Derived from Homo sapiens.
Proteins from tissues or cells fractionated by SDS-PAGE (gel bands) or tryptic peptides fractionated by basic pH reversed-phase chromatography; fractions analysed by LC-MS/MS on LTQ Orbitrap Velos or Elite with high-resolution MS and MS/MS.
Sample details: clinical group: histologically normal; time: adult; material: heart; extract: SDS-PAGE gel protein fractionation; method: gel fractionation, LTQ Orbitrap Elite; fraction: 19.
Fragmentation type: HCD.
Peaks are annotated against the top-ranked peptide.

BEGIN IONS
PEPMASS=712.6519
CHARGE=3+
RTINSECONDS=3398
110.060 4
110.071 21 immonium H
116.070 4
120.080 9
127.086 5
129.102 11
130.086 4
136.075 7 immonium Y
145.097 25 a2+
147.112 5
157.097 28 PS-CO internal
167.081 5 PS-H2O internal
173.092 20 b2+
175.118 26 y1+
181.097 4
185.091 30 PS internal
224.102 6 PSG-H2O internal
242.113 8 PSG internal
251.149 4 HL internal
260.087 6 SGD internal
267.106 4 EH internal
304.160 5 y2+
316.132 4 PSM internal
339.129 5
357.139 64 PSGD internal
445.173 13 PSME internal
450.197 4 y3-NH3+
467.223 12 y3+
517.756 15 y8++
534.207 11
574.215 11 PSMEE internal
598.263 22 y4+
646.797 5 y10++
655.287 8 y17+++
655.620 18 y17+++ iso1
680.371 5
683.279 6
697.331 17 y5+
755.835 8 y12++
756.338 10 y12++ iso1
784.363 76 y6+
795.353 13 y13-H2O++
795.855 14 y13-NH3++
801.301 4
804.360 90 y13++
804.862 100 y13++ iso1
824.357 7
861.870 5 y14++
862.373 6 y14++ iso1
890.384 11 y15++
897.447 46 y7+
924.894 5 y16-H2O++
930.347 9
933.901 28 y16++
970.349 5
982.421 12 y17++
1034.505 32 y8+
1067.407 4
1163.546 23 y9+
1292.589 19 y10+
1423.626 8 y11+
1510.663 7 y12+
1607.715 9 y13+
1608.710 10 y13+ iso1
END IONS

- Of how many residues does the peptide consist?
  19 residues in total.

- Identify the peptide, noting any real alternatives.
  1. ATPSGDPSMEEHLSVMYER, 0.99